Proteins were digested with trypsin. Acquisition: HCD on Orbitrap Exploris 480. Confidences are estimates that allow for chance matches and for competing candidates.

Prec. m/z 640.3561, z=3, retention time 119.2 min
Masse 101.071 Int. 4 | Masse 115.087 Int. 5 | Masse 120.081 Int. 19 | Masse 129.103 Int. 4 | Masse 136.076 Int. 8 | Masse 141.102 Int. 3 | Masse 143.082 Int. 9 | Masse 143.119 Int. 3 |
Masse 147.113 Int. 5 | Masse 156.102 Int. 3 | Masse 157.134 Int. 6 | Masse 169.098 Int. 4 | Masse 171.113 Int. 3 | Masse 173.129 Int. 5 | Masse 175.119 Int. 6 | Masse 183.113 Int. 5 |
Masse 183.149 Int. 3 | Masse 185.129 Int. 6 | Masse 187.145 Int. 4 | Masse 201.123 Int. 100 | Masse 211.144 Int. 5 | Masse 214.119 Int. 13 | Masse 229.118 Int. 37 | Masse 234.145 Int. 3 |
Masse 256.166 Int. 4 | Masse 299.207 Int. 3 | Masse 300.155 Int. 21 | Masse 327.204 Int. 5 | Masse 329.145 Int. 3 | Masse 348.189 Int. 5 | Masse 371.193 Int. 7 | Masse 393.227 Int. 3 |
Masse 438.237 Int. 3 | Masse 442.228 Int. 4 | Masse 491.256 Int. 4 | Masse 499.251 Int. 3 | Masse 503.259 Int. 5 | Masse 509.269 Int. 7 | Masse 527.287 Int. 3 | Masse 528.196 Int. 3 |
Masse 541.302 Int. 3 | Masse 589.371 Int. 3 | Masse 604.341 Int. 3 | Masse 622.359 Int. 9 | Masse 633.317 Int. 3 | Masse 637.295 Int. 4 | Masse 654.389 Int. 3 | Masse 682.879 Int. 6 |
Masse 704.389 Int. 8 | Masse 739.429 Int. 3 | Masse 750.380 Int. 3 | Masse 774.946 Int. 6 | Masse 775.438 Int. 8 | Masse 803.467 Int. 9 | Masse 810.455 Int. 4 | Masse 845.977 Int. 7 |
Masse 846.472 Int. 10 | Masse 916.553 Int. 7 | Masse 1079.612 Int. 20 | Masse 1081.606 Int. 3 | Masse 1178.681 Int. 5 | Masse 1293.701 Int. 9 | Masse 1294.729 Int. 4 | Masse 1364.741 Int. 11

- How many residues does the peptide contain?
  Number of residues: 18.

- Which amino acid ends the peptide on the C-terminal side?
  Lysine (K).

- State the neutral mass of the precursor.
  1918.046 Da, where the mass equals 3 times (m/z − 1.00728).

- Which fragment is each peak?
  int AA-CO	115.087
y1-H2O	129.103
immonium Y	136.076
int AA	143.082
y1	147.113
int IA-CO	157.134
int IA	185.129
a2	201.123
int AAA	214.119
b2	229.118
y2	234.145
int IAA	256.166
b3	300.155
int IAAA	327.204
y3	348.189
b4	371.193
y7-H2O++	393.227
b5	442.228
y5	589.371
y12++	682.879
y6	704.389
y13++	739.429
y14++	774.946
y7	803.467
y15++	810.455
y16++	845.977
y16++ 13C	846.472
y8	916.553
y9	1079.612
y10	1178.681
y11	1293.701
y12	1364.741

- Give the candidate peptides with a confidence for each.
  {"DIAAAIADVYLVDKLNSK": 0.99}

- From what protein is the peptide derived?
  non-specific protein-tyrosine kinase (PssP, Q1MD28, Rhizobium johnstonii), residues 195 to 212 (other genes whose proteins hold it: 9).

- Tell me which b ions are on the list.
  b2, b3, b4 and b5.

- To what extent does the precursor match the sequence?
  From the calculated m/z, 640.3543, an error of +2.8 ppm follows.